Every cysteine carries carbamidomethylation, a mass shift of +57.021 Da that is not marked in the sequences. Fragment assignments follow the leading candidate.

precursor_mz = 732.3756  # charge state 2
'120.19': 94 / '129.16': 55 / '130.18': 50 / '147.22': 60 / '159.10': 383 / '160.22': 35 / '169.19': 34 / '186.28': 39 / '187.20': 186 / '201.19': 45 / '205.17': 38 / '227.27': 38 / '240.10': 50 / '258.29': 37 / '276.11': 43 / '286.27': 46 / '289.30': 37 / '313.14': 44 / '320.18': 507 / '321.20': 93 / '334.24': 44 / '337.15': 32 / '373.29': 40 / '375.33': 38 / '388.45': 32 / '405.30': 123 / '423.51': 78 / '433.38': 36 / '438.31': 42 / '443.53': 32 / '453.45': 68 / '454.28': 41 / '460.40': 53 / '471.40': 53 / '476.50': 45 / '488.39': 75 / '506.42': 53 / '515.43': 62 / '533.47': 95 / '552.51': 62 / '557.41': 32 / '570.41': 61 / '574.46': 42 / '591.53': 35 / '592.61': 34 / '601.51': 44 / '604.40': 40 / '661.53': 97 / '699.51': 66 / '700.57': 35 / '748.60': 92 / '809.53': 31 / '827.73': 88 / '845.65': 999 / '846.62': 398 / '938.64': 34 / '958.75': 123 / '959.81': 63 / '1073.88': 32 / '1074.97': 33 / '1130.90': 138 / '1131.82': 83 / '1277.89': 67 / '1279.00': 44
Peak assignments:
mz,ion
845.65,y9
846.62,y9 iso1
187.20,b2
1130.90,y12
958.75,y10
661.53,y7
533.47,y5
120.19,immonium F
748.60,y8
827.73,y9-H2O
1131.82,y12 iso1
423.51,y9²⁺
488.39,b5-H2O
1277.89,y13
959.81,y10 iso1
515.43,y5-H2O
147.22,y1
506.42,b5
476.50,y4
601.51,b6-H2O
334.24,b3
1279.00,y13 iso1
373.29,b4-H2O
604.40,y6
375.33,y3
258.29,y2-H2O
591.53,a6
169.19,b2-H2O
1073.88,y11
Proposed sequence: SVFGDLPSGAGTVEK (confidence 0.99)
Modified residues: none | Molecular formula: C64H102N16O23 | Precursor error: +4.3 ppm | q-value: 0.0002 | Residues the ladder does not order: S1-V2, V13-E14

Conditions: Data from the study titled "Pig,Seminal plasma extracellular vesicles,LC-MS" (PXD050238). Source species: Sus scrofa domesticus. Recorded for this sample: strain: Yorkshire; material: seminal plasma extracellular vesicles; extract: ultracentrifugation-isolated vesicles, urea lysis, FASP trypsin digest. For digestion, trypsin was used. The measurements used Orbitrap Fusion as the mass spectrometer and HCD for fragmentation. Low-resolution MS/MS; allow 0.5 m/z on fragment masses.